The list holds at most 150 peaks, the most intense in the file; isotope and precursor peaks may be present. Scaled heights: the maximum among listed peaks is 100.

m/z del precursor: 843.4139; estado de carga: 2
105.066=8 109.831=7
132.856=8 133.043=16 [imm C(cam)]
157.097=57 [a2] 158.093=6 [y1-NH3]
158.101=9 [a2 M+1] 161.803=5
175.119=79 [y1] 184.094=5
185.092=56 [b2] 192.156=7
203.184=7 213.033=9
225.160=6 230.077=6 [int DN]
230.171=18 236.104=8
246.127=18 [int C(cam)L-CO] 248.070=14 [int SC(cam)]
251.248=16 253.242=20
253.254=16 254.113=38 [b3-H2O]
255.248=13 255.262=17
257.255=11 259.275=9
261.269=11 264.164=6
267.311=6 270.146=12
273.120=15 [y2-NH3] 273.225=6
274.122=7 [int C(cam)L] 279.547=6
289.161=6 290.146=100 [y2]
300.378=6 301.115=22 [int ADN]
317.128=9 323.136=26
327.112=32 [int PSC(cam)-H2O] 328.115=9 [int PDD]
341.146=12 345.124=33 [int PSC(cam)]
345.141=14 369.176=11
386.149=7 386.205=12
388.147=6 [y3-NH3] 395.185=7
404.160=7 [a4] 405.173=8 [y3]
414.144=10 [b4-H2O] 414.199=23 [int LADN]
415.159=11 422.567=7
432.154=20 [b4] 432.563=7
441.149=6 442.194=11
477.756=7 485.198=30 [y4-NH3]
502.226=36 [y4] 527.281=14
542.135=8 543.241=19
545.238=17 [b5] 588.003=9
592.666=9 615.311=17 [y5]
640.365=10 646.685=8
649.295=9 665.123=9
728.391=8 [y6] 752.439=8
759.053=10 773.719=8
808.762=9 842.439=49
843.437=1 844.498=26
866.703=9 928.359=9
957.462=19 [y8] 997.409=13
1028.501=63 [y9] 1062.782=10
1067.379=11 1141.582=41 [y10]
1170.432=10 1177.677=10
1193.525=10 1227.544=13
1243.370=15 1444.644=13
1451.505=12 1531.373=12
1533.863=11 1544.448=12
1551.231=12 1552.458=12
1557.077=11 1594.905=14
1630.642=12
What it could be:
  SPSC(cam)LLADNILPDDR [99%]
Chemical formula: C70H116N20O26S
Share of listed intensity explained: 50%
Cleavages seen: 11 of 14
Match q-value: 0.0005
Source protein: Vitellogenin (MGAL_10B083961, A0A8B6F3S5)
Location: 2423-2437
Species: Mytilus galloprovincialis
Observed mass: 1684.813 Da
Stretches of unproven order: S1-P2, S3-C4, D8-N9

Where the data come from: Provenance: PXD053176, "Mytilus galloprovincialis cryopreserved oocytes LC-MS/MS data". The sample was prepared from Mytilus galloprovincialis. Sample details: material: oocytes; multiplexed conditions: seawater control, DMSO 1.5 M, ethylene glycol 1.5 M, each cryoprotectant with flash freezing or monitored slow freezing; fraction: 2. Enzymatic digestion was performed using trypsin. MS/MS acquired on LTQ Orbitrap Elite.